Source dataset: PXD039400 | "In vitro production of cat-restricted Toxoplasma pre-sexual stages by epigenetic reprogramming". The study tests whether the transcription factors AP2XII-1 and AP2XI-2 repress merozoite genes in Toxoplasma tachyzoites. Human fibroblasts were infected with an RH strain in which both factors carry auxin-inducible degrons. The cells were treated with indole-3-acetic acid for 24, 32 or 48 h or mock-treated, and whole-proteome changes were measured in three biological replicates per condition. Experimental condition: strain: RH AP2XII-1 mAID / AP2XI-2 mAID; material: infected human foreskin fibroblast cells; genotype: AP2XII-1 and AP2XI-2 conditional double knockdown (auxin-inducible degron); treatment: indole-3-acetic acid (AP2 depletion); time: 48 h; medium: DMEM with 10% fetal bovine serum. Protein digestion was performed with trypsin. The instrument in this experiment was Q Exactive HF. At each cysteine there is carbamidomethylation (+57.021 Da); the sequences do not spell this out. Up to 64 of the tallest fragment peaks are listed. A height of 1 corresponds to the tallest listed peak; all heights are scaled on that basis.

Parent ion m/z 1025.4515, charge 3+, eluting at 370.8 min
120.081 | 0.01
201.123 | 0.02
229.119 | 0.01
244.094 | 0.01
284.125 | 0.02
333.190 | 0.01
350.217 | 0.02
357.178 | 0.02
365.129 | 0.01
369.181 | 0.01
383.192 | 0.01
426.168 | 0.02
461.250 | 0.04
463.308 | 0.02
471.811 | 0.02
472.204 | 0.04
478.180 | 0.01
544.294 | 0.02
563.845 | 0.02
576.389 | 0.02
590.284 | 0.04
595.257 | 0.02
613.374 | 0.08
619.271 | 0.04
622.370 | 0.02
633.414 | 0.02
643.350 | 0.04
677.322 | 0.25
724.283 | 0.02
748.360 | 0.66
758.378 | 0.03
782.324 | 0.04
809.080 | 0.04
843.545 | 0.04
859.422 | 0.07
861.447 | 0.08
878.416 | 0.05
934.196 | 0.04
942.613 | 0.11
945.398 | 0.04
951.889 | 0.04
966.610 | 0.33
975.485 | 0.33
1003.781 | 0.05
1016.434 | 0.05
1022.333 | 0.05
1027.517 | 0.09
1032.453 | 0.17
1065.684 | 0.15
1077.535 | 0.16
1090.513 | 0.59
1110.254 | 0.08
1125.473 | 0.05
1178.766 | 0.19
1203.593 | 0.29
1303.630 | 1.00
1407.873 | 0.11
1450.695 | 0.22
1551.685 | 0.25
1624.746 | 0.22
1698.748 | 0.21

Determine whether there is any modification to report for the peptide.
No, nothing to report.

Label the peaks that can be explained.
333.190,y3+ +SAR
461.250,y4+ +Q
590.284,y5+ +E
677.322,y6+ +S
748.360,y7+ +A
861.447,y8+ +I
975.485,y9+ +N
1090.513,y10+ +D
1203.593,y11+ +L
1551.685,y14+ +GCM
1698.748,y15+ +F
229.119,b2+ +DL
357.178,b3+ +Q
472.204,b4+ +D
619.271,b5+ +F
782.324,b6+ +Y
945.398,b7+ +Y
1016.434,b8+ +A
201.123,a2+
244.094,QD internal
365.129,FGC internal
426.168,DFY internal
120.081,imm. F

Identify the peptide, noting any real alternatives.
1. DLQDFYYACTVFGCMLDNIASEQSAR: almost certain, 99%